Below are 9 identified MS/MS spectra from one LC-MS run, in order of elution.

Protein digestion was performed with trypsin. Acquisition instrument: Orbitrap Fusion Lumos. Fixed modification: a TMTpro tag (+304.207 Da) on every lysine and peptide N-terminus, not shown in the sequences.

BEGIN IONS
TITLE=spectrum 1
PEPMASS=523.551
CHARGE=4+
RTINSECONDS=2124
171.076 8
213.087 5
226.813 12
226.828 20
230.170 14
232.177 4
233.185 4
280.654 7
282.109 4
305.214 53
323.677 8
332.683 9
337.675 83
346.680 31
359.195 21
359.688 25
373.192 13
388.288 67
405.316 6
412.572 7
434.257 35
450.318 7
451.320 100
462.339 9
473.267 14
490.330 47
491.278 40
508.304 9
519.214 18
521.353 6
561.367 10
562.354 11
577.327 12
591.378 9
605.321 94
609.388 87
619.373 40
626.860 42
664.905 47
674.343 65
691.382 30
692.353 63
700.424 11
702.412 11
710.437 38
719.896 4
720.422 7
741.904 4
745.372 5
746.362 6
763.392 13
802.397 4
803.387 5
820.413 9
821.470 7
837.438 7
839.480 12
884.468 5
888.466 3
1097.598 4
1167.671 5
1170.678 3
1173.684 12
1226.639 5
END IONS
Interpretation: EGNSAGKETSAK
Assignment confidence: high, 99%
Modified residues: only the fixed ones | Formula: C70[13C]21H154N18[15N]6O30 | Monoisotopic mass: 2090.1789 Da | Observed mass: 2090.175 Da | Residues whose order the peaks leave open: S10-A11
Fragment ions:
mz,ion
305.214,cleaved tag
434.257,b1
451.320,y1
462.339,int GK-CO
473.267,b2-H2O
490.330,int GK
491.278,b2
561.367,int AGK
562.354,int KE
577.327,a3
591.378,y3-H2O
605.321,b3
609.388,y3
619.373,int GKE
626.860,b7 2+
664.905,y7 2+
674.343,b4-H2O
691.382,b8 2+
692.353,b4
700.424,y8 2+
710.437,y4
720.422,int GKET
741.904,b9 2+
746.362,b5-NH3
763.392,b5
802.397,b6-H2O
803.387,b6-NH3
820.413,b6
821.470,y5-H2O
839.480,y5

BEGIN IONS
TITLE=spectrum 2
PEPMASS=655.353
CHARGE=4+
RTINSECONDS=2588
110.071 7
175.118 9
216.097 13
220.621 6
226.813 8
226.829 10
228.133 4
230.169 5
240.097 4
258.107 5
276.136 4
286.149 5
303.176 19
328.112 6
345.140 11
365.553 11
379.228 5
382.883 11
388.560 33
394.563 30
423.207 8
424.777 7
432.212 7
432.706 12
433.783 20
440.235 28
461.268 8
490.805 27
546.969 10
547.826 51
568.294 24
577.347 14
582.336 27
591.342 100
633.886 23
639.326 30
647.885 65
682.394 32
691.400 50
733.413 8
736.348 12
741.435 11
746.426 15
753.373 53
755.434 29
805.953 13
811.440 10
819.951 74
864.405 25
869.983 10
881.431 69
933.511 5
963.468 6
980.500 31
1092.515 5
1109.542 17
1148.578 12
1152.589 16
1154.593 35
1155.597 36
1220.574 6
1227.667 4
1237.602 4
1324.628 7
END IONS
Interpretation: EKNNSLSQEVQNAQHQR
Assignment confidence: high, 98%
Modified residues: only the fixed ones | Formula: C96[13C]14H182N32[15N]4O37 | Monoisotopic mass: 2617.3818 Da | Observed mass: 2617.383 Da | Residues whose order the peaks leave open: E1-K2
Fragment ions:
mz,ion
110.071,imm(H)
175.118,y1
216.097,int SQ
220.621,y3 2+
228.133,int VQ
240.097,int QE-H2O
258.107,int QE
276.136,y4-NH3 2+
286.149,y2-NH3
303.176,y2
345.140,int SQE
423.207,y3-NH3
424.777,b2-H2O 2+
432.706,y7-NH3 2+
433.783,b2 2+
440.235,y3
490.805,b3 2+
547.826,b4 2+
568.294,y4
582.336,b5-H2O 2+
591.342,b5 2+
639.326,y5
647.885,b6 2+
682.394,b7-H2O 2+
691.400,b7 2+
736.348,y6-NH3
746.426,b8-H2O 2+
753.373,y6
755.434,b8 2+
811.440,b9-NH3 2+
819.951,b9 2+
864.405,y7-NH3
881.431,y7
933.511,b11 2+
963.468,y8-NH3
980.500,y8
1092.515,y9-NH3
1109.542,y9
1220.574,y10-NH3
1237.602,y10
1324.628,y11

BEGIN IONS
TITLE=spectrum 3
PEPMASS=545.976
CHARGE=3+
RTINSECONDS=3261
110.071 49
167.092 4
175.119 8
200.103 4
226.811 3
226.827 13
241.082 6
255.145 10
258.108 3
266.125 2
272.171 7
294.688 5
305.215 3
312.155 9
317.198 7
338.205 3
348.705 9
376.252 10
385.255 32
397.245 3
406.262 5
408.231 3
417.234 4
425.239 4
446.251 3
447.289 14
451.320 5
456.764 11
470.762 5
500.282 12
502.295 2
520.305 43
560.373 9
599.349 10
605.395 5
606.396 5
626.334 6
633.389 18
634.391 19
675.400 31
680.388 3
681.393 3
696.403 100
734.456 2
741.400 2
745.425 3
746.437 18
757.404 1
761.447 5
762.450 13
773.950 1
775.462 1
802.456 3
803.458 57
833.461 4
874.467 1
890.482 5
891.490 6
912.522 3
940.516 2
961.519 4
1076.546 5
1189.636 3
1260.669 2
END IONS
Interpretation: AALDAGHPVDLPR
Assignment confidence: high, 99%
Modified residues: only the fixed ones | Formula: C66[13C]7H119N19[15N]2O21 | Monoisotopic mass: 1634.9065 Da | Observed mass: 1634.906 Da | Residues whose order the peaks leave open: none
Fragment ions:
mz,ion
110.071,imm(H)
175.119,y1
255.145,y2-NH3
266.125,int AGH
272.171,y2
305.215,cleaved tag
312.155,int PVD
348.705,y6 2+
376.252,b1
385.255,y3
408.231,y7-H2O 2+
417.234,y7 2+
425.239,int PVDL
447.289,b2
470.762,b7 2+
500.282,y4
560.373,b3
599.349,y5
626.334,b10 2+
675.400,b4
696.403,y6
746.437,b5
775.462,a6
803.458,b6
833.461,y7
890.482,y8
912.522,a7
940.516,b7
961.519,y9
1076.546,y10
1189.636,y11
1260.669,y12

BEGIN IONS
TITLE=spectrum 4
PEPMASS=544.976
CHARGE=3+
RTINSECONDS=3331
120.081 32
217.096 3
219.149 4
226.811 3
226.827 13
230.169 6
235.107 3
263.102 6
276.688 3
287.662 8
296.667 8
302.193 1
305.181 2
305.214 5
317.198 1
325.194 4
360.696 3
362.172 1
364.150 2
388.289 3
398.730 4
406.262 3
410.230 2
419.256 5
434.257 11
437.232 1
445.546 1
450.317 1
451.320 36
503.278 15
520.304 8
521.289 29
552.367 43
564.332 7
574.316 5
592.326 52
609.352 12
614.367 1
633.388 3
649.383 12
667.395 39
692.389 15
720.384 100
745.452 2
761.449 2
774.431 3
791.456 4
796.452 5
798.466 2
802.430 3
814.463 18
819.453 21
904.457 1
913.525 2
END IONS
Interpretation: ESAQVFDTK
Assignment confidence: high, 99%
Modified residues: only the fixed ones | Formula: C60[13C]14H119N13[15N]4O23 | Monoisotopic mass: 1631.9016 Da | Observed mass: 1631.906 Da | Residues whose order the peaks leave open: none
Fragment ions:
mz,ion
120.081,imm(F)
235.107,int FD-CO
263.102,int FD
276.688,y2 2+
305.214,cleaved tag
325.194,y3-H2O 2+
362.172,int VFD
364.150,int FDT
398.730,y4-H2O 2+
406.262,a1
434.257,b1
451.320,y1
503.278,b2-H2O
521.289,b2
552.367,y2
564.332,a3
574.316,b3-H2O
592.326,b3
649.383,y3-H2O
667.395,y3
692.389,a4
720.384,b4
791.456,a5
796.452,y4-H2O
802.430,b5-NH3
814.463,y4
819.453,b5
913.525,y5

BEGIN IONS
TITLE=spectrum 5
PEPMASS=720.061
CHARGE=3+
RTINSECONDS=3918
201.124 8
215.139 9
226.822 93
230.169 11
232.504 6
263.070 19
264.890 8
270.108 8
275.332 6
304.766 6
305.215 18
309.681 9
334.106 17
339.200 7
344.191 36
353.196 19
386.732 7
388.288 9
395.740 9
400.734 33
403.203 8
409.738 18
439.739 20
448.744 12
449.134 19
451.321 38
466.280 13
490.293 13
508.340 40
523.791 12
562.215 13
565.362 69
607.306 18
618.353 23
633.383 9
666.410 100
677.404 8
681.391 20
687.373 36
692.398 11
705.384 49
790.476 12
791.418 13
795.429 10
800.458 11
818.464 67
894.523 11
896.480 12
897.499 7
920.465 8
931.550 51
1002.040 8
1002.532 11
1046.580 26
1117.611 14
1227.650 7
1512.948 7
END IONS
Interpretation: GQQSIIDAM(+15.99)DITGGK
Assignment confidence: high, 99%
Modified residues: oxidation on M9 | Formula: C79[13C]14H158N20[15N]4O31S | Monoisotopic mass: 2157.1597 Da | Observed mass: 2157.161 Da | Residues whose order the peaks leave open: G1-Q2, D10-I11
Fragment ions:
mz,ion
201.124,int SI
215.139,int IT
263.070,int M(+15.99)D
305.215,cleaved tag
334.106,int DAM(+15.99)
449.134,int DAM(+15.99)D
451.321,y1
490.293,b2
508.340,y2
565.362,y3
618.353,b3
666.410,y4
687.373,b4-H2O
705.384,b4
790.476,a5
800.458,b5-H2O
818.464,b5
894.523,y6
931.550,b6
1046.580,b7
1117.611,b8

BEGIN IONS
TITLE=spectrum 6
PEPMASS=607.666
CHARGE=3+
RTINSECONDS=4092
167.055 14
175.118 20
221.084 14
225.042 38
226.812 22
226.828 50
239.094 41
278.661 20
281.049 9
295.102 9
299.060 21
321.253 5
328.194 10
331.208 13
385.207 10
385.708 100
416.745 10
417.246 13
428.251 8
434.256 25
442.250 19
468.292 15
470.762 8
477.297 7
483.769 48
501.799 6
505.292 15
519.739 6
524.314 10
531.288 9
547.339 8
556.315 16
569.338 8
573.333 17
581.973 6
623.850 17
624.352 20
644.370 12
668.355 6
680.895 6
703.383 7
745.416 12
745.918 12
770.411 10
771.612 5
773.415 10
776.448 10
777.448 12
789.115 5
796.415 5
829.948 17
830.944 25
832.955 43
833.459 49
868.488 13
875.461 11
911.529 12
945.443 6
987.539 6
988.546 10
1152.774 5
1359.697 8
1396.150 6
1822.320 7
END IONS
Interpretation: EAYQNPGILAAVDR
Assignment confidence: fairly high, 90%
Modified residues: only the fixed ones | Formula: C74[13C]7H130N20[15N]2O25 | Monoisotopic mass: 1819.9753 Da | Observed mass: 1819.976 Da | Residues whose order the peaks leave open: P6-I8, A10-D13
Fragment ions:
mz,ion
175.118,y1
434.256,b1
477.297,a2
505.292,b2
531.288,y5
644.370,y6
668.355,b3
796.415,b4
911.529,y9
Another precursor seems to contribute: RIEEITAEIEVGR (3+, m/z 607.01): y3 331.208, y5 573.333, y7 773.415, y9 987.539

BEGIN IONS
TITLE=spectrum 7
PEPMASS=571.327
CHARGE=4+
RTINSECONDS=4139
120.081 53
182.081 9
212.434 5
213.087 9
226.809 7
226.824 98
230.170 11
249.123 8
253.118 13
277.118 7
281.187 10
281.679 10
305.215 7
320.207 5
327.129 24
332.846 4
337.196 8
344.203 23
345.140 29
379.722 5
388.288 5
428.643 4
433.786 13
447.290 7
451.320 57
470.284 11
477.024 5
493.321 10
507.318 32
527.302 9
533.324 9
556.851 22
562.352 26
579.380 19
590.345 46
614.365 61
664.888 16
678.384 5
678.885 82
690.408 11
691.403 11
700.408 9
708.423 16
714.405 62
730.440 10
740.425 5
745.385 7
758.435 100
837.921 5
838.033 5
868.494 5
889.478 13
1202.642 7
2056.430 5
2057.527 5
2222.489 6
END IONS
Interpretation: EKFVDEAFEQK
Assignment confidence: high, 99%
Modified residues: only the fixed ones | Formula: C86[13C]21H167N17[15N]6O30 | Monoisotopic mass: 2281.2776 Da | Observed mass: 2281.279 Da | Residues whose order the peaks leave open: E1-K2
Fragment ions:
mz,ion
120.081,imm(F)
249.123,int FE-CO
277.118,int FE
281.679,y2-NH3 2+
305.215,cleaved tag
433.786,b2 2+
451.320,y1
507.318,b3 2+
556.851,b4 2+
562.352,y2-NH3
579.380,y2
614.365,b5 2+
678.885,b6 2+
690.408,y3-H2O
708.423,y3
714.405,b7 2+

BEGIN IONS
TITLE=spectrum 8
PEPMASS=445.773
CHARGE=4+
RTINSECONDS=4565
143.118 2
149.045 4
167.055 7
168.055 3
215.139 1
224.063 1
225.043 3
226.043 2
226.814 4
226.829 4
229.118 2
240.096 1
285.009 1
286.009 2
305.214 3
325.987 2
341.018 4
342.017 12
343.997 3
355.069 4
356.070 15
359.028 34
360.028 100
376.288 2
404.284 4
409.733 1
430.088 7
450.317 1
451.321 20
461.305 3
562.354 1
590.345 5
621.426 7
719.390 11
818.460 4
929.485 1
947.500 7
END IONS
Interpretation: VGEEVEIVGIK
Assignment confidence: high, 99%
Modified residues: only the fixed ones | Formula: C68[13C]14H140N14[15N]4O24 | Monoisotopic mass: 1779.0639 Da | Observed mass: 1779.063 Da | Residues whose order the peaks leave open: I7-V8, G9-I10
Fragment ions:
mz,ion
305.214,cleaved tag
376.288,a1
404.284,b1
451.321,y1
461.305,b2
562.354,a3
590.345,b3
621.426,y3
719.390,b4
818.460,b5
929.485,b6-H2O
947.500,b6

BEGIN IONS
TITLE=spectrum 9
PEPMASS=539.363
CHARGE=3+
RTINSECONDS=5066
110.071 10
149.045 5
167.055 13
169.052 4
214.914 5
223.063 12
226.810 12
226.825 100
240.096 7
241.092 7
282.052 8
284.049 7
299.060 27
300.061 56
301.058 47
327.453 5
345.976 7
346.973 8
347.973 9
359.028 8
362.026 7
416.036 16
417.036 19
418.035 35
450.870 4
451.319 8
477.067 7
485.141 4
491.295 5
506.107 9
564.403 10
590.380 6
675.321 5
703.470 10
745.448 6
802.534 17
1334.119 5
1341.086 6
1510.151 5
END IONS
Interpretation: TALLVHLLK
Assignment confidence: fairly high, 90%
Modified residues: only the fixed ones | Formula: C64[13C]14H136N14[15N]4O17 | Monoisotopic mass: 1615.0682 Da | Observed mass: 1615.067 Da | Residues whose order the peaks leave open: T1-L3, H6-L7
Fragment ions:
mz,ion
110.071,imm(H)
451.319,y1
564.403,y2
590.380,b3
703.470,b4
802.534,b5